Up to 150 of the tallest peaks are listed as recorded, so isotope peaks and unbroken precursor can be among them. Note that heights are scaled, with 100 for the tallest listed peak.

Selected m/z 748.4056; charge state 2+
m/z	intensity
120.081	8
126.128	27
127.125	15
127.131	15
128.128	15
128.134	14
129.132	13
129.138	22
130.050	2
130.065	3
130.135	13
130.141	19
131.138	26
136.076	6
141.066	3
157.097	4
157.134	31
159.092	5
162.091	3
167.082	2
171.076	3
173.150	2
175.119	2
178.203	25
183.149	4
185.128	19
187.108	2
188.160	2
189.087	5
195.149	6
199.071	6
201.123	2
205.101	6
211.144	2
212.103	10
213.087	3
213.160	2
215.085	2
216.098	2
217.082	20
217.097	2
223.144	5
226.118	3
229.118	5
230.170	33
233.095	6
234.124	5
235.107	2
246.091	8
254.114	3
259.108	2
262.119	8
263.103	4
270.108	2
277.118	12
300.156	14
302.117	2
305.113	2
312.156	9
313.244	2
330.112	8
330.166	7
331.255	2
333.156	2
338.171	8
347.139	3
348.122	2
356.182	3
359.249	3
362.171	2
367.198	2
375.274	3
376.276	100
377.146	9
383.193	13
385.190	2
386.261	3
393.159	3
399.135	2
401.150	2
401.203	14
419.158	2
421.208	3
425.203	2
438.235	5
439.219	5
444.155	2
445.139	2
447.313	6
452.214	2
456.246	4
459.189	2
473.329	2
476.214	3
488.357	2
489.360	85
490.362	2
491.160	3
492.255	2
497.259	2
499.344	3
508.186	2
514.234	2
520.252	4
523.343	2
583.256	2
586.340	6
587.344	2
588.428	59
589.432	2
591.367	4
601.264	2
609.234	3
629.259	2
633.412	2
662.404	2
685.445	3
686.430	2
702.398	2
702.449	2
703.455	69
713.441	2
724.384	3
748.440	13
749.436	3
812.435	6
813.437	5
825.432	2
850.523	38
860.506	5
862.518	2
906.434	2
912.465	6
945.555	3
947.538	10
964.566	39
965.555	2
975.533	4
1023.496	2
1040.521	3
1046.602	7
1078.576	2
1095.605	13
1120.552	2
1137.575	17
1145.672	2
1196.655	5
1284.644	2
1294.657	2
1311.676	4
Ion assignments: 376.276 = y1 +K[TMT6plex], 489.360 = y2 +I, 588.428 = y3 +V, 703.455 = y4 +D, 850.523 = y5 +F, 964.566 = y6 +N, 1095.605 = y7 +M, 1196.655 = y8 +T, 1311.676 = y9 +D, 185.128 = b2 +AL, 300.156 = b3 +D, 401.203 = b4 +T, 359.249 = y1-NH3, 685.445 = y4-H2O, 686.430 = y4-NH3, 947.538 = y6-NH3, 1078.576 = y7-NH3, 1294.657 = y9-NH3, 383.193 = b4-H2O, 514.234 = b5-H2O, 629.259 = b6-NH3, 157.134 = a2, 189.087 = internal-DT-CO, 199.071 = internal-DT-H2O, 201.123 = internal-LD-CO, 205.101 = internal-TM-CO, 213.160 = internal-VI, 215.085 = internal-TM-H2O, 217.082 = internal-DT, 229.118 = internal-LD, 233.095 = internal-TM, 234.124 = internal-NF-CO, 235.107 = internal-FD-CO, 246.091 = internal-MN, 262.119 = internal-NF, 263.103 = internal-FD, 312.156 = internal-LDT-H2O, 330.112 = internal-DTM-H2O, 330.166 = internal-LDT, 347.139 = internal-TMN, 348.122 = internal-DTM, 362.171 = internal-FDV, 377.146 = internal-NFD, 393.159 = internal-MNF, 476.214 = internal-NFDV, 508.186 = internal-MNFD, 120.081 = F immonium, 230.170 = intact tag, 126.128 = tag reporter, 127.125 = tag reporter, 127.131 = tag reporter, 128.128 = tag reporter, 128.134 = tag reporter, 129.132 = tag reporter, 129.138 = tag reporter, 130.135 = tag reporter, 130.141 = tag reporter, 131.138 = tag reporter, 490.362 = y2 iso1, 589.432 = y3 iso1
Likeliest peptide: ALDTMNFDVIK[TMT6plex] - confident, 99%
Modifications: a TMT 6/10/11-plex tag on K11
Precursor error: +0.8 ppm
Explained intensity: 73%
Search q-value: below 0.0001
Precursor neutral mass: 1494.797 Da
Stretches of unproven order: A1-L2

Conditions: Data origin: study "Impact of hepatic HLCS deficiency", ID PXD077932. Sample: Mus musculus. Conditions of this sample: run type: fraction series; material: liver; genotype: Hlcs floxed; time: 24 h fasted; tmt mix: eGFP-injected control and iCre-injected Hlcs liver knockout; fraction: 13. enzyme=trypsin. Data were collected with HCD fragmentation on Orbitrap Fusion Lumos.